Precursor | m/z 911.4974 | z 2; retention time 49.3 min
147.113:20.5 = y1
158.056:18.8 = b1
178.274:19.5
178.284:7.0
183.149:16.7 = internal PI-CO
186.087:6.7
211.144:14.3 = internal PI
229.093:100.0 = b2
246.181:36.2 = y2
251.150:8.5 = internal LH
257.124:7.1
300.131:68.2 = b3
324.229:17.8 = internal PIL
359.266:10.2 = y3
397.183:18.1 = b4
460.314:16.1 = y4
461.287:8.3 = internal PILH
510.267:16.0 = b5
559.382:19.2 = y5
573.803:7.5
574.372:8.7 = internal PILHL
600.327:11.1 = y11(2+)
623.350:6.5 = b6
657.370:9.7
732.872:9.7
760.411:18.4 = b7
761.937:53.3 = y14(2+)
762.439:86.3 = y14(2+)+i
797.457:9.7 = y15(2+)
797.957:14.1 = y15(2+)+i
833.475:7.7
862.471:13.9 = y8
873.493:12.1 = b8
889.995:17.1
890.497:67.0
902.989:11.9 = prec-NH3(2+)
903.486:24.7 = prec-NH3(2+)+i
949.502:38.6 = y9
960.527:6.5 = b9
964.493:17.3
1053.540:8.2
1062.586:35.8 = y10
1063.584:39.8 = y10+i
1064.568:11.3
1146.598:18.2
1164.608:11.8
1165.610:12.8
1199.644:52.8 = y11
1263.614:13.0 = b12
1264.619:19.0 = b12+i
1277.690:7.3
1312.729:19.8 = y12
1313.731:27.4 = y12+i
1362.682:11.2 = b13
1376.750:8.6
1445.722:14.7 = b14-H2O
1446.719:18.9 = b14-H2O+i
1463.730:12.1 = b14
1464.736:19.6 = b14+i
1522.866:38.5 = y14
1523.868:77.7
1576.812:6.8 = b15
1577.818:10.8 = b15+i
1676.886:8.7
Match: (+43.01)-NAAPILHLSGMDVTIVK
Conf.: fairly confident
Other possibilities: none in contention
PTMs: carbamylation on the N-terminus
Molecular formula: C80H136N22O24S
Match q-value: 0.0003
Protein match: Acylglycerol kinase, mitochondrial (AGK, Q53H12)
Taxon: Homo sapiens
Measured neutral mass: 1820.980 Da
Residues the ladder does not order: G10-D12

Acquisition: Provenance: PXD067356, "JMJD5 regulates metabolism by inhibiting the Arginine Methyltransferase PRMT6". The study's record names Homo sapiens and Mus musculus. Sample details: genotype: JMJD5 catalytically dead mutant. Proteolysis was carried out with trypsin. The measurements used Orbitrap Fusion Lumos as the mass spectrometer and HCD for fragmentation.